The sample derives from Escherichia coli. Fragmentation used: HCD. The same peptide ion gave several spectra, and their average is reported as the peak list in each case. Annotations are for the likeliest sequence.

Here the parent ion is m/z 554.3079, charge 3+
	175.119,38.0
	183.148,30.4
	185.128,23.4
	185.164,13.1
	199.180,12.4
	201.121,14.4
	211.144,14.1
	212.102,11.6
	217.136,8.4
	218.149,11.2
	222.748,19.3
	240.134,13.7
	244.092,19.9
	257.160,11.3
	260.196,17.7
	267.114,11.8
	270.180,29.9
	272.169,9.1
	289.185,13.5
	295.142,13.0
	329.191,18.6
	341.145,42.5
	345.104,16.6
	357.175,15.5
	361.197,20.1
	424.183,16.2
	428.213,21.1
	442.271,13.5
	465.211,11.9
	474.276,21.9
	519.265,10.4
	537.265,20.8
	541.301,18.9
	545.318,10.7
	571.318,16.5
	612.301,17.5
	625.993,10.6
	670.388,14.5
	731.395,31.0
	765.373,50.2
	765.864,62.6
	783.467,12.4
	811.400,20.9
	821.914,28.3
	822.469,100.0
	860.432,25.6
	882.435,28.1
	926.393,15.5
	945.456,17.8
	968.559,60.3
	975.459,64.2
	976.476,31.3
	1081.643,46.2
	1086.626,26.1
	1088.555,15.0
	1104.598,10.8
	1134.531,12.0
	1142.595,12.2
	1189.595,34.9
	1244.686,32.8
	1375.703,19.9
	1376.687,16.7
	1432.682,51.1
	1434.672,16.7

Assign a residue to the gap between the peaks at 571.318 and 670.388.
With a residue mass of 99.068, valine (V) matches the gap of 99.070.

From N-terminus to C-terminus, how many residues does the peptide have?
It contains 15 residues.

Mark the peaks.
175.119 = y1 +R; 272.169 = y2 +P; 329.191 = y3 +G; 442.271 = y4 +I; 571.318 = y5 +E; 670.388 = y6 +V; 783.467 = y7 +I; 968.559 = y9 +GQ; 1081.643 = y10 +L; 1244.686 = y11 +Y; 270.180 = b3 +VAV; 860.432 = b8-H2O; 424.183 = int M(ox)YL

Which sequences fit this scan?
1) VAVM(ox)YLGQIVEIGPR	0.99

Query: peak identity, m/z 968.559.
Ion y9 is the peak at m/z 968.559: the last 9 residues (GQIVEIGPR), charge 1+.

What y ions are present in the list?
y1, y2, y3, y4, y5, y6, y7, y9, y10 and y11.

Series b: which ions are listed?
b3.